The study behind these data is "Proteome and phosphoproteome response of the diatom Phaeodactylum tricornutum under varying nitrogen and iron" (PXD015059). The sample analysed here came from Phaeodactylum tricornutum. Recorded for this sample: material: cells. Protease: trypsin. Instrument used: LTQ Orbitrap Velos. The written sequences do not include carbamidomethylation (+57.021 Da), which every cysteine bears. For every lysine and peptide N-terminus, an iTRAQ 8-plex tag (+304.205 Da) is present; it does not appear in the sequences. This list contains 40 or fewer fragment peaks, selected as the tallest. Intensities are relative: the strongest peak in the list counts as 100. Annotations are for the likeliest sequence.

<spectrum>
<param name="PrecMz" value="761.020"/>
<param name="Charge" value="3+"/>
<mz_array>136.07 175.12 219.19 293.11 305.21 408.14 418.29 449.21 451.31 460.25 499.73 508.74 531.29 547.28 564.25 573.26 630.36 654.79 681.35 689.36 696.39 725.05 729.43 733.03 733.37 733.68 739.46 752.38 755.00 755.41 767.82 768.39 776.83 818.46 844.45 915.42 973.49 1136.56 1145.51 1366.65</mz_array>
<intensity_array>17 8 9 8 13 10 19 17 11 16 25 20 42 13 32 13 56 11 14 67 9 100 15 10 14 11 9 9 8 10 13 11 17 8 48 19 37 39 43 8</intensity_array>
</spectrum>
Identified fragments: 630.36: y6 | 844.45: y8 | 1145.51: b7 | 531.29: y5 | 1136.56: y10 | 973.49: y9 | 915.42: b5 | 136.07: immonium Y | 460.25: y4 | 729.43: y7 | 681.35: b3 | 768.39: b4 | 408.14: internal-YED | 1366.65: y12 | 175.12: y1 | 293.11: internal-EY
Sequences that fit:
#1 TM[Oxidation]QSM[Oxidation]TEYEDVVADVAR: 0.99
Mods: oxidation on M2 and oxidation on M5
Monoisotopic mass: 2280.0557 Da
Explained intensity: 46%
Bonds covered: 11 of 16
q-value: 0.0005
Protein match: dihydropteroate synthase (PTTT1_LOCUS37899, A0A8J9X7K3)
Protein's organism: Phaeodactylum tricornutum
Order not shown by the fragments: T1-Q3, T6-E7, D14-A16